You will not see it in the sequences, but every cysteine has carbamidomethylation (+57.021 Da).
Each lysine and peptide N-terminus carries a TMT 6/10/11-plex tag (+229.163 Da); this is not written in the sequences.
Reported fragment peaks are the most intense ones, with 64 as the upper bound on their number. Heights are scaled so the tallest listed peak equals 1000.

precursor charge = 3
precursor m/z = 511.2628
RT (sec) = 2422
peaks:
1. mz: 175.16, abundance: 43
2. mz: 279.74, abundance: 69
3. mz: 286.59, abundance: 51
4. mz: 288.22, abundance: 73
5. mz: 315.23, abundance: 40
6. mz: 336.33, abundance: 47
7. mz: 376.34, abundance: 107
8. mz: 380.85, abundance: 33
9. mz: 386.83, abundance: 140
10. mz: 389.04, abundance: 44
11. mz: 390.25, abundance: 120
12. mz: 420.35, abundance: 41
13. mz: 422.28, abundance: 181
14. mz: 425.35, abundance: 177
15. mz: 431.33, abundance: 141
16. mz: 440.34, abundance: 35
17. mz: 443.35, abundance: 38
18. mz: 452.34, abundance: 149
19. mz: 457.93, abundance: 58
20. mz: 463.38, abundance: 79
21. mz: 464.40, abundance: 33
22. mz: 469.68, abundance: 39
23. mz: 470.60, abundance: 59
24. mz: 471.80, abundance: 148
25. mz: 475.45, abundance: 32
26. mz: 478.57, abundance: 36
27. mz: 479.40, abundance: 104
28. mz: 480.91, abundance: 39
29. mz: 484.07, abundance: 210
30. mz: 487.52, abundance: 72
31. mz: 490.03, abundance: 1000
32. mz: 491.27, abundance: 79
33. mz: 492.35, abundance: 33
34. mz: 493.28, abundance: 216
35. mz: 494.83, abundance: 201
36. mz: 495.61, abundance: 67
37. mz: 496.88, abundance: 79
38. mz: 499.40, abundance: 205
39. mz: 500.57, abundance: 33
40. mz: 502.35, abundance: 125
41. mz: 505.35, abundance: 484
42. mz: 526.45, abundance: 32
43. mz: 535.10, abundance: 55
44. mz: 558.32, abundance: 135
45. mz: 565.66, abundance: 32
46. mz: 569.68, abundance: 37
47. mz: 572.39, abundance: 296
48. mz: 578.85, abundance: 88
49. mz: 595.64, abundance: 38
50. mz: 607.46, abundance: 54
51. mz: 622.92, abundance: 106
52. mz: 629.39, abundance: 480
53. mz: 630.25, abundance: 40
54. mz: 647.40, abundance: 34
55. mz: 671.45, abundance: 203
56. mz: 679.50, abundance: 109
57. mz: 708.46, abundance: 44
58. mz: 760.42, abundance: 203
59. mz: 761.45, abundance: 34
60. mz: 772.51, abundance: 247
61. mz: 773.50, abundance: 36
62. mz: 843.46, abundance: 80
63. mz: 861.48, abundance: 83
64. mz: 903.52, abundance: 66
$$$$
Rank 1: CPAAMTVM(ox)HLR
How sure: confident
Formula: C61[13C]4H111N18[15N]O17S3; Calculated monoisotopic mass: 1530.7672 Da; Mass error: -0.4 ppm; Share of listed intensity explained: 52%; Bond coverage: 9 of 10; Organism: Homo sapiens
Ions assigned: 175.16 (y1) | 288.22 (y2) | 425.35 (y3) | 572.39 (y4) | 671.45 (y5) | 336.33 (y5++) | 772.51 (y6) | 386.83 (y6++) | 903.52 (y7) | 452.34 (y7++) | 390.25 (b1) | 558.32 (b3) | 629.39 (b4) | 760.42 (b5) | 861.48 (b6) | 431.33 (b6++) | 480.91 (b7++) | 622.92 (b9++) | 679.50 (b10++) | 843.46 (b6-H2O) | 422.28 (b6-H2O++) | 471.80 (b7-H2O++) | 505.35 (p-H2O+++) | 630.25 (b4 isotope) | 761.45 (b5 isotope) | 773.50 (y6 isotope)

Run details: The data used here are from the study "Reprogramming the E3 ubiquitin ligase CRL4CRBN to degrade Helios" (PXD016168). Source species: Homo sapiens. Recorded for this sample: run type: fraction series; strain: Jurkat; material: cells; health: T-cell acute lymphoblastic leukemia cell line; time: 4 hours; tmt channels: vehicle (DMSO) x3, ALV1 1 µM, ALV2 1 µM; fraction: 15. Digestion of the proteins employed trypsin. MS/MS on Orbitrap Fusion Lumos, fragmentation by CID. Fragments were measured at unit resolution, so match them within 0.5 m/z.